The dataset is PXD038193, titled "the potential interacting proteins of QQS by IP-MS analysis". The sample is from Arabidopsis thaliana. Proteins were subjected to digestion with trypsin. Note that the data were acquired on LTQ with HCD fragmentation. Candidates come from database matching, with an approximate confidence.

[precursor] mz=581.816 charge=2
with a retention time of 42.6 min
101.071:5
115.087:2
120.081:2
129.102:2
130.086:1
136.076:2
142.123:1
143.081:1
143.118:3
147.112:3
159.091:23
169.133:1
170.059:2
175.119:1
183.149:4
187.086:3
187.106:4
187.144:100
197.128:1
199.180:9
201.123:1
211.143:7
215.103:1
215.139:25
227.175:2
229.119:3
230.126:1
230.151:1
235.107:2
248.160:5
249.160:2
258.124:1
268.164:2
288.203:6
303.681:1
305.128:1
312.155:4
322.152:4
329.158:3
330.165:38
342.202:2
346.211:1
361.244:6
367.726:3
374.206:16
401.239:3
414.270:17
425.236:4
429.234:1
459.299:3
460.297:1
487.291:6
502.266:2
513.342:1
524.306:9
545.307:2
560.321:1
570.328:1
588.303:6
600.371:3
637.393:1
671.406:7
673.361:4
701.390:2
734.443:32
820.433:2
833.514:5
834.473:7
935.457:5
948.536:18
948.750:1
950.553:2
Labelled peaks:
- y1 +K, 147.112
- y4 +PGL, 414.270
- y5 +V, 513.342
- y6 +S, 600.371
- y7 +A, 671.406
- y8 +Y, 834.473
- b2 +AA, 143.081
- b3 +W, 329.158
- y1-H2O, 129.102
- y1-NH3, 130.086
- y9-NH3^2, 502.266
- a2, 115.087
- imm. Y, 136.076
- imm. W, 159.091
Candidate peptides:
  AAWYASVPGLK 95%
Elemental formula: C56H83N13O14
Calculated mass: 1161.6182 Da
Bonds covered: 7 of 10
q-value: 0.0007
Order not shown by the fragments: P8-L10